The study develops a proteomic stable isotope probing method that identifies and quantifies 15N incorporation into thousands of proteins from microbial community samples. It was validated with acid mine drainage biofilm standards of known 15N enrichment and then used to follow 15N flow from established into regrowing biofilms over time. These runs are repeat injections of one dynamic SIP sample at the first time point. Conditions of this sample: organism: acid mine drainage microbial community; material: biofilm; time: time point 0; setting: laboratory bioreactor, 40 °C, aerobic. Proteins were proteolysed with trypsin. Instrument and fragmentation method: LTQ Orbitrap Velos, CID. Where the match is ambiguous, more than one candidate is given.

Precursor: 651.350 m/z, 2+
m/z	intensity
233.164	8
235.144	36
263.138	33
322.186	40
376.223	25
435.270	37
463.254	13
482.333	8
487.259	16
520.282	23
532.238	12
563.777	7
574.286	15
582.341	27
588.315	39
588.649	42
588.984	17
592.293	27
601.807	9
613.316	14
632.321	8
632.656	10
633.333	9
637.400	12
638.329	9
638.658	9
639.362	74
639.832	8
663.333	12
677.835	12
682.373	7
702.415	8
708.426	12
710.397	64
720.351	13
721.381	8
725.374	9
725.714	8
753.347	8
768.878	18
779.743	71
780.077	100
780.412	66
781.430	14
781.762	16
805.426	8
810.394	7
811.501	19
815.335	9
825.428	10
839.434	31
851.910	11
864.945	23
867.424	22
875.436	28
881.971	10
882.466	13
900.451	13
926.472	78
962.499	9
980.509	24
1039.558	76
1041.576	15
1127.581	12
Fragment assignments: a2 (235.144), b2 (263.138), y2 (322.186), b3 (376.223), y3 (435.270), b4 (463.254), y9++ (520.282), b5-H2O (574.286), y4 (582.341), b5 (592.293), y10++ (601.807), y5 (639.362), b6 (663.333), y6 (710.397), b7 (720.351), y7 (839.434), b8 (867.424), y8 (926.472), b9-H2O (962.499), b9 (980.509), y9 (1039.558), b10 (1127.581)
Best candidate: VYLSQ[Deamidated]AGFLFR
Confidence: 0.99
Share of listed intensity explained: 48% | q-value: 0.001 | Order taken from the database: none